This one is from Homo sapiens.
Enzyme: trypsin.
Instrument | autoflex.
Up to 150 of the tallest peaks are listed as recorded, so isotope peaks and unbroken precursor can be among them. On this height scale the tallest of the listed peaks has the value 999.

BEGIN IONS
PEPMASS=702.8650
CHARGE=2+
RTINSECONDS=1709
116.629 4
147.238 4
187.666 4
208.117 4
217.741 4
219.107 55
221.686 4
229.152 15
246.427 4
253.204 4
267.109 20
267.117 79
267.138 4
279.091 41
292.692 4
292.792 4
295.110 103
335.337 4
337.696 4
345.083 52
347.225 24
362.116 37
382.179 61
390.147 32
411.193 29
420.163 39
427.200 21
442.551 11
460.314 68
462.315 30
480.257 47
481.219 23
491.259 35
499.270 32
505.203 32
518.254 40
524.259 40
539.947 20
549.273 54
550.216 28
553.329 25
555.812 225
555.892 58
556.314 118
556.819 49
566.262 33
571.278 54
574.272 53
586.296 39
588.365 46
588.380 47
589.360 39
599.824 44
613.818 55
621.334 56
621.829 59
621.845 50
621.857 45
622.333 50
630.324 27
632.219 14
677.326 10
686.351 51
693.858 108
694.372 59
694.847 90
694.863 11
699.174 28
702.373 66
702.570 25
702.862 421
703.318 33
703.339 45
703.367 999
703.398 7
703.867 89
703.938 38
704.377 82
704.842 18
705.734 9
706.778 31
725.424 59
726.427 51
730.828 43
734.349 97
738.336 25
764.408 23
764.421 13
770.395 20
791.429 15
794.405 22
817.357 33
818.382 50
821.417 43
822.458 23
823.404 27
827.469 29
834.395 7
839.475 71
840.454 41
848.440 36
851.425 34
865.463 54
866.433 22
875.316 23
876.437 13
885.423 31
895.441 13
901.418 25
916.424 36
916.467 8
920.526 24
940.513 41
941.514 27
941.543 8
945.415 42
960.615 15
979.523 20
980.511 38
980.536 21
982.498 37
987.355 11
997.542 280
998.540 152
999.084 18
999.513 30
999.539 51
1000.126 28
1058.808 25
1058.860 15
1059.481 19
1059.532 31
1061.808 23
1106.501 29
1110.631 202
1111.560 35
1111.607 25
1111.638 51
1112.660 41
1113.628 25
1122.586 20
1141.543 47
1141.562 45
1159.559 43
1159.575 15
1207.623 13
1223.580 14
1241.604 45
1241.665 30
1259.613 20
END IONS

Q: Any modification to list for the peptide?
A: No, none to report.

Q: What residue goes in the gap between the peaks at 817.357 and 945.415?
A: It works out to 128.058, which fits glutamine (Q) (residue mass 128.059).

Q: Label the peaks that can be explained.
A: y3 +TVK at 347.225; y4 +L at 460.314; y5 +Q at 588.365; y6 +H at 725.424; y7 +N at 839.475; y8 +T at 940.513; y9 +G at 997.542; y9++ at 499.270; y10 +L at 1110.631; y10++ at 555.812; y11 +M at 1241.665; y11++ at 621.334; b2 +YM at 295.110; b5 +LGT at 566.262; b7 +NH at 817.357; b8 +Q at 945.415; b10 +LT at 1159.559; y2-NH3 at 229.152; y7-NH3 at 822.458; y9-H2O at 979.523; y9-NH3 at 980.511; b10-H2O at 1141.543; b10-H2O++ at 571.278; b11-NH3 at 1241.604; a2 at 267.117; precursor-H2O++ at 693.858; precursor++ at 702.862; internal HQLT at 480.257; y10++ isotope at 556.314; y10++ 2nd isotope at 556.819; y6 isotope at 726.427; y8 isotope at 941.514; y9 isotope at 998.540; y9 2nd isotope at 999.539; y10 isotope at 1111.638

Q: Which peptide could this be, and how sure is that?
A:
#1 YMLGTNHQLTVK (near certain)